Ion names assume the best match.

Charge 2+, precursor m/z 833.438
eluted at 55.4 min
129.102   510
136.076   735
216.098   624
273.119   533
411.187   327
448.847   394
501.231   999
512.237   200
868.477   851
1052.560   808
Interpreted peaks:
- 501.23: b5
- 868.48: y8
- 1052.56: y10
- 216.10: b2
- 273.12: b3
- 129.10: y1-H2O
- 411.19: internal-PPTD
- 512.24: internal-PPTDT
Peptide call: [+57.0215]-TGGLDLPSPPTDTPLK (0.35)
Precursor neutral mass: 1664.861 Da

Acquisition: Sample from Equus caballus. Peptides were produced with trypsin as the protease. Acquisition instrument: Q Exactive.